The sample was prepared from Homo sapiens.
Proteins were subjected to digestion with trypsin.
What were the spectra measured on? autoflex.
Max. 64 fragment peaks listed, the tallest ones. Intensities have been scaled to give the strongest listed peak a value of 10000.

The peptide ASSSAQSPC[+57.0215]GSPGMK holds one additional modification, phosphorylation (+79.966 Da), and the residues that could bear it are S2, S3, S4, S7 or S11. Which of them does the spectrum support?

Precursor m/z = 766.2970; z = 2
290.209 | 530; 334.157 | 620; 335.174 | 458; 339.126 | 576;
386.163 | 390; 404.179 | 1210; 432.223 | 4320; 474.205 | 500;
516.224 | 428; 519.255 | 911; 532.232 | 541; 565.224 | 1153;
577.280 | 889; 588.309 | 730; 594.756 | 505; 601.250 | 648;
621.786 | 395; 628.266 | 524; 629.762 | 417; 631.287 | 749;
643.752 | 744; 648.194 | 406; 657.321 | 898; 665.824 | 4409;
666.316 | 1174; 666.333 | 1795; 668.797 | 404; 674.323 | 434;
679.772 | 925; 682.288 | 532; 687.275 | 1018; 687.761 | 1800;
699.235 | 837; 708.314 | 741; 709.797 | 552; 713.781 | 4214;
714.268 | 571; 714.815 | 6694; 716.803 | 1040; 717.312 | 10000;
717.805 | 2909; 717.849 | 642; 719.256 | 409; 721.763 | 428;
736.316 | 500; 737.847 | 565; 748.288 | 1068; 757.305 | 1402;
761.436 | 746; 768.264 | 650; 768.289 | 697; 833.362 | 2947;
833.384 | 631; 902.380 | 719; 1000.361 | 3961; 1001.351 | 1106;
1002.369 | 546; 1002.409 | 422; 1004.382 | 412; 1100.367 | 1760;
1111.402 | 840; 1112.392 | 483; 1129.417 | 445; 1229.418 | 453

ASSSAQS[+79.9663]PC[+57.0215]GSPGMK, with S7 as the site. The evidence from b5 at 404.179, b6 at 532.232 and y9 at 1000.361 fits S7 and not S4. The ion evidence from b5 at 404.179, y12++ at 643.752 and y9 at 1000.361 matches a modified S7 and not a modification on S3. What is seen for y5 at 519.255, b7 at 699.235 and y8 at 833.362 fits S7 and does not fit S11.

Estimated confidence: confident
Ion assignments: {"y3": 335.17, "y4": 432.22, "y5": 519.26, "y7": 736.32, "y8": 833.36, "y9": 1000.36, "y12++": 643.75, "y13++": 687.28, "b5": 404.18, "b6": 532.23, "b7": 699.24, "b11": 1100.37, "y9-H3PO4": 902.38, "y10-NH3": 1111.40, "y12-H3PO4++": 594.76, "y14-H2O++": 721.76, "b5-H2O": 386.16, "b7-H3PO4": 601.25, "b11-H3PO4": 1002.41, "parent-H3PO4++": 717.31, "parent-H2O++": 757.31}